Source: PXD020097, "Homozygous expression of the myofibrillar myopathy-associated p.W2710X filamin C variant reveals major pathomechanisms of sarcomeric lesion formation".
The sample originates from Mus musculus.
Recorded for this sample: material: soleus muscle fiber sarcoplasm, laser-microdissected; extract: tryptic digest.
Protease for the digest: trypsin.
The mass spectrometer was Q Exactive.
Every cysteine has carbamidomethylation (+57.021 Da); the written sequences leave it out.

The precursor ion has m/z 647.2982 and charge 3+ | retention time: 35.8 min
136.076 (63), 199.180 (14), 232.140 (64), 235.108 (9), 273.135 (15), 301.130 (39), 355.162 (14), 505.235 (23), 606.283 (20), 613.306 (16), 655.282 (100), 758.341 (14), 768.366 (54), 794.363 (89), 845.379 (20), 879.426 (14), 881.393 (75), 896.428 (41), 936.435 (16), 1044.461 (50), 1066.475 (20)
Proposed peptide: HYPEAGIQYSSTTTGDGR (0.99)
Chemical formula: C82H122N24O31 | From protein: NADH dehydrogenase [ubiquinone] 1 alpha subcomplex subunit 10, mitochondrial (Ndufa10, Q99LC3) | Residues: 85-102 | Neutral mass: 1938.873 Da | Order not fixed by the main ion series: H1-Y2, P3-G6, S11-T12, T14-D16, G17-R18
Assignments:
232.140 y2
505.235 y5
606.283 y6
794.363 y8
881.393 y9
1044.461 y10
301.130 b2
655.282 b6
768.366 b7
896.428 b8
273.135 a2
355.162 internal-PEAG
136.076 imm(Y)